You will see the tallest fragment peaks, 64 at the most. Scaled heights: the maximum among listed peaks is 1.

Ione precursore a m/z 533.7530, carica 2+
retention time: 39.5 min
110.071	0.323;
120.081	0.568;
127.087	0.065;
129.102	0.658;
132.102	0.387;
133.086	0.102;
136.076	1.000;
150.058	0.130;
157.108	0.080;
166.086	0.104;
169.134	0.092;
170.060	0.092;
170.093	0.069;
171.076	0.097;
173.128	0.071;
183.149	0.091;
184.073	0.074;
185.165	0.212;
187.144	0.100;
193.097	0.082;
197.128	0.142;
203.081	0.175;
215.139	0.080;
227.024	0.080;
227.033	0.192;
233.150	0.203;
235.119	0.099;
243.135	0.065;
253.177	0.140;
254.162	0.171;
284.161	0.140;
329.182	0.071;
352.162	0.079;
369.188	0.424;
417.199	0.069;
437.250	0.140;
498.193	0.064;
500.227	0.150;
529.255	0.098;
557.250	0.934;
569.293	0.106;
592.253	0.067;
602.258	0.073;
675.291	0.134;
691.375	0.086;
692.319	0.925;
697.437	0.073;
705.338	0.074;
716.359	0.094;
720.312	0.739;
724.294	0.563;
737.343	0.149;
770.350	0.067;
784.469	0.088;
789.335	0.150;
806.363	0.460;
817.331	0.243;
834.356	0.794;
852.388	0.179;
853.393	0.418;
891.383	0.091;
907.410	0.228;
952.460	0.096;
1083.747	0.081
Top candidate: RPDMGYNTL
Match probability: 99%
Mods: none; Formula: C45H71N13O15S; Calculated mass: 1065.4913 Da; Precursor mass error: +0.1 ppm; Backbone bonds with an ion: 7 of 8; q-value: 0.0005; Protein: Serine/threonine-protein kinase Nek7 (NEK7, Q8TDX7); Organism: Homo sapiens; Observed mass: 1065.491 Da
Fragment matches:
136.076	imm(Y)
557.250	b5
692.319	a6
834.356	b7
720.312	b6
806.363	a7
369.188	b3
132.102	y1
817.331	b7-NH3
233.150	y2
254.162	b2
500.227	b4
529.255	a5
215.139	y2-H2O
352.162	b3-NH3
329.182	y3-H2O

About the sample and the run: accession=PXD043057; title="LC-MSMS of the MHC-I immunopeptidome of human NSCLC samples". Species of origin: Homo sapiens. Conditions of this sample: material: lung tumor tissue; clinical group: non-small cell lung carcinoma; extract: MHC class I immunoprecipitation (W6/32), eluted peptides. Measurement was carried out with no protease digestion. Measurements were performed with orbitrap as the instrument.